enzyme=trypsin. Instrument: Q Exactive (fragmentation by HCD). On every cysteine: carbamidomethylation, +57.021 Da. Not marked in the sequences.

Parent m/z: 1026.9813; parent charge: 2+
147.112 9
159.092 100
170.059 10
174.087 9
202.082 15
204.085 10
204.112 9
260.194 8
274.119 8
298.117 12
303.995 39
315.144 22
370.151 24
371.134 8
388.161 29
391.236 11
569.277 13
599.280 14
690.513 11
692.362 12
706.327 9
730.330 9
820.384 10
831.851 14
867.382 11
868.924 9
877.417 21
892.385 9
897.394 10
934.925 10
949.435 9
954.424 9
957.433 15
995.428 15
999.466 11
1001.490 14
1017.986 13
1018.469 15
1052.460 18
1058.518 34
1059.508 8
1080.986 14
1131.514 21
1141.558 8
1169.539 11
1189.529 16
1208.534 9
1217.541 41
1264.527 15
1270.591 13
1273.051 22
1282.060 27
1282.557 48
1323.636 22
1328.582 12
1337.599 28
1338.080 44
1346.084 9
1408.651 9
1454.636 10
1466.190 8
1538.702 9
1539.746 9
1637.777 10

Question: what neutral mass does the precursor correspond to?
2051.948 Da. Working: subtract the proton mass 1.00728 from the m/z, then multiply by 2.

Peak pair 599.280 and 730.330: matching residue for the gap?
For a gap of 131.050, the match is methionine (M), with residue mass 131.040.

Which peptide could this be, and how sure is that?
SPDWLMHQGPPDTAEMIK (high)

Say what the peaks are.
imm W (159.09), y(10) (1058.52), y(12) (1323.64), b(10)-18 (1131.51), y(15)(2+) (877.42), b(9) (1052.46), b(8) (995.43), p-17(2+) (1018.47), y(9) (1001.49), b(15)(2+) (831.85), b(5) (599.28), p-18(2+) (1017.99), y(6) (692.36), y(11)-17 (1169.54), y(3) (391.24), b(7) (867.38), b(16)(2+) (897.39), y(16)(2+) (934.93), y(1) (147.11), y(15)-17(2+) (868.92), b(6) (730.33), y(2) (260.19)

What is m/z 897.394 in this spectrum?
m/z 897.394 = b(16)(2+); the first 16 residues (SPDWLMHQGPPDTAEM), charge 2+.

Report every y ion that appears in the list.
y1, y2, y3, y6, y9, y10, y12, y15 and y16.